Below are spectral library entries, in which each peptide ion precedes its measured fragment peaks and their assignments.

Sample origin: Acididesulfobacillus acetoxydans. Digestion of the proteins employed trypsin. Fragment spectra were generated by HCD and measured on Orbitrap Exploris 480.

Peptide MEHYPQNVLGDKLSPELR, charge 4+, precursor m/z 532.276
101.071/80 Q immonium
104.053/129 M immonium
110.072/117 H immonium
120.082/49
129.103/509
136.076/170 Y immonium
175.119/114 y1
185.166/52
186.125/136 int(NV-CO)
201.125/53 int(LS)
214.120/73 int(NV)
226.119/130 int(PQ)
244.132/89 int(DK)
257.655/55 y4++
267.111/58 int(EH)
283.141/76
288.205/250 y2
338.151/143
379.671/53
393.664/66 b6++
394.171/45
396.225/86
398.151/208 b3
414.238/169 int(LGDK)
421.761/129 y7++
428.179/56
430.176/57 int(EHY)
433.661/58
442.175/137 b7-NH3++
450.690/154 b7++
469.201/62
477.714/106
479.277/69 y8++
498.782/54 y9-H2O++
501.268/58
507.785/541 y9++
509.309/65
514.301/421 y4
525.942/64
526.284/67
527.324/92
534.247/48
555.317/85 y10-H2O++
555.794/50
561.214/317 b4
564.328/999 y10++
601.333/835 y5
613.863/143 y11++
614.358/173
646.831/55
647.333/89
670.884/130 y12++
703.873/60
714.418/606 y6
786.327/159 b6
787.318/63
814.462/91
837.448/54
842.515/73 y7
883.352/58 b7-NH3
900.372/291 b7
999.454/65
1014.564/149 y9
1127.654/62 y10
Certainty: 99%

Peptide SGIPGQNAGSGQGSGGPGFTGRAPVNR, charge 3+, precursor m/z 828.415
100.669/13
123.777/13
123.787/21
129.103/32
175.121/17 y1
186.088/12 int(GQ)
212.580/12
258.147/34 b3
283.142/45 int(PGQ)
380.158/21
397.187/33 int(PGQN)
434.171/17
436.253/17
451.198/29
468.223/50 int(PGQNA)
504.574/13
538.292/12
561.304/14
580.864/14
586.327/20 y11++
612.284/15
643.344/16 y13++
685.343/17
686.857/15 y14++
691.343/16
700.356/13
715.372/55 y15++
728.030/14
730.689/19
731.024/30
736.695/70
737.028/180
742.361/19
742.428/11
742.701/999 y24+++
742.906/18
779.409/36 y16++
779.896/24
780.395/35 y25+++
780.717/19
794.903/15
807.914/113 y17++
812.412/16
813.428/17
822.072/26
822.410/50 prec-H2O+++
851.433/77 y18++
871.428/18 y19-NH3++
877.453/20
879.942/244 y19++
915.464/118 y20++
963.977/28 y21-NH3++
972.480/179 y21++
973.212/21
978.478/14
1027.996/21 y22-NH3++
1036.507/37 y22++
1056.499/19 y23-NH3++
1057.521/16
1065.029/136 y23++
1065.517/146
1105.048/28 y24-NH3++
1113.558/348 y24++
1114.530/130
Certainty: 99%

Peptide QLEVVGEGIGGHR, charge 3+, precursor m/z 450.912
102.056/63 E immonium
110.072/44 H immonium
120.081/693
129.103/41
136.076/46
143.119/37
149.060/21
157.098/17
159.114/17
166.087/999
171.151/23
175.120/53 y1
181.109/22
187.072/33
192.078/50
197.129/61
201.125/26
209.104/217
213.088/37
213.615/21 y4++
214.157/31 a2
225.124/29 b2-NH3
244.094/17
265.155/31
298.670/23 y6++
310.130/23
318.642/26
342.132/129
353.184/15 b3-H2O
354.172/35 b3-NH3
369.201/27 y3
381.178/23
391.701/43 y8++
411.153/176
421.187/25
426.223/269 y4
429.164/167
441.234/35 y9++
446.190/16
453.242/23 b4-NH3
482.228/38
500.236/53
510.221/95
528.233/52
539.309/25 y5
550.228/125
551.321/20 b5-H2O
583.321/31
596.328/107 y6
599.265/22
608.344/22 b6-H2O
609.254/40
619.250/371
637.261/425
673.398/19
690.322/51
708.335/121
718.320/257
725.378/21 y7
736.330/156
737.351/21
782.396/100 y8
794.411/38 b8-H2O
881.456/28 y9
Certainty: 99%

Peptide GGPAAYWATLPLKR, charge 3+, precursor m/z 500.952
108.012/79
110.072/85
115.051/107 b2
120.081/113
129.103/326
130.066/135
136.076/379 Y immonium
141.103/107 int(PA-CO)
147.114/113
157.135/90
159.093/310 W immonium
169.099/159 int(PA)
175.120/240 y1
185.167/131
198.799/59
207.114/101
212.104/242 b3
213.162/97
240.137/109 int(PAA)
255.145/107 a4
257.182/238 y4++
283.141/95 b4
288.207/96
306.145/90 int(AAY)
322.160/76
350.152/87 int(YW)
403.199/100 int(PAAY)
416.295/82 y3
421.189/110 int(AYW)
462.938/158 y12+++
492.806/234 y8++
513.353/999 y4
574.339/158 y9++
589.281/76 int(PAAYW)
609.853/251 y10++
626.441/251 y5
643.375/81
643.883/184
645.375/210 y11++
658.369/120
660.319/98 int(PAAYWA)
693.417/95
693.907/184 y12++
717.829/80
727.485/432 y6
729.434/79
743.356/142
761.374/76
798.524/491 y7
984.601/195 y8
Certainty: 99%